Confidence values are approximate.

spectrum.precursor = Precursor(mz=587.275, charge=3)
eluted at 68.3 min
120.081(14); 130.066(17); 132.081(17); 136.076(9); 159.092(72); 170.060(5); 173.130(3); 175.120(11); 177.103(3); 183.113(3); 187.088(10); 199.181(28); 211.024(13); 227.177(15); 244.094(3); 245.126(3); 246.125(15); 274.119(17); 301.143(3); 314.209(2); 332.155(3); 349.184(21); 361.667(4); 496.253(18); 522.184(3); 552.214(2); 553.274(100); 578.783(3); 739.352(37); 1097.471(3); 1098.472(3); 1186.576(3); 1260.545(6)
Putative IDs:
  ILSWYDNEWGFSSR, probability 0.99
PTMs: none
Chemical formula: C82H110N20O24
Calculated mass: 1758.8002 Da
Matched intensity: 83%
Species: Brucella abortus
Precursor neutral mass: 1758.803 Da
Order not fixed by the main ion series: D6-E8
Interpreted peaks:
imm(F) 120.08
imm(Y) 136.08
imm(W) 159.09
y1 175.12
a2 199.18
b2 227.18
NE internal 244.09
y2-NH3 245.13
SW-CO internal 246.13
SW internal 274.12
b3 314.21
y3-NH3 332.16
y3 349.18
y6-NH3²⁺ 361.67
y4 496.25
YDNE internal 522.18
SWYD internal 552.21
y5 553.27
y6 739.35
y9 1097.47
y9 isotope 1098.47
y10 1260.55

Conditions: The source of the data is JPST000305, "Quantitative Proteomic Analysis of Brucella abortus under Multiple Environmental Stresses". Organism of origin: Brucella abortus. Recorded for this sample: strain: 104-M; material: cells. The proteins underwent trypsin digestion. The instrument used was Q Exactive.